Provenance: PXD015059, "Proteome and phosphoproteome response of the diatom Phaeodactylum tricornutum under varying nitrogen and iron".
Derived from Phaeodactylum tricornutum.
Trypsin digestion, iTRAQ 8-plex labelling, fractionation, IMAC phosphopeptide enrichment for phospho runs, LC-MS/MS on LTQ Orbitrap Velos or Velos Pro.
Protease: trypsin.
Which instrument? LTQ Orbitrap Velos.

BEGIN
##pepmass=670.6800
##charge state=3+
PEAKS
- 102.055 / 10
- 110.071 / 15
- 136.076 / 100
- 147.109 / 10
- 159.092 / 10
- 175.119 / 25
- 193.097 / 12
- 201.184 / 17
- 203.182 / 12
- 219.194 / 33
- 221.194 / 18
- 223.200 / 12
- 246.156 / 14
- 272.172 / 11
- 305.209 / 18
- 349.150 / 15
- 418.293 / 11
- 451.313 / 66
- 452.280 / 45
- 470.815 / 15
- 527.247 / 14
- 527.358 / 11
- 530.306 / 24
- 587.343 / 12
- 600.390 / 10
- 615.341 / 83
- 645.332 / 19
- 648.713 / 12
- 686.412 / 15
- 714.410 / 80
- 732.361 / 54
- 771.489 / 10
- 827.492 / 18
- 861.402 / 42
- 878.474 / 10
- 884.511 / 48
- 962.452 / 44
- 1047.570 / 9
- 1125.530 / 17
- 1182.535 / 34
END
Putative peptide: (+304.21)-FYVLGYTESDNAVAR via the M+1 peak
Confidence in the match: probable
Calculated monoisotopic mass: 2008.0209 Da; Share of listed intensity explained: 69%; Bonds covered: 12 of 14
Peak labels: y1+ = 175.119 | y2+ = 246.156 | y5+ = 530.306 | y6+ = 645.332 | y7+ = 732.361 | y8+ = 861.402 | y9+ = 962.452 | y10+ = 1125.530 | y11+ = 1182.535 | b1+ = 452.280 | b2+ = 615.341 | b3+ = 714.410 | b4+ = 827.492 | b5+ = 884.511 | b6+ = 1047.570 | a2+ = 587.343 | a3+ = 686.412 | imm E = 102.055 | imm Y = 136.076 | whole tag = 305.209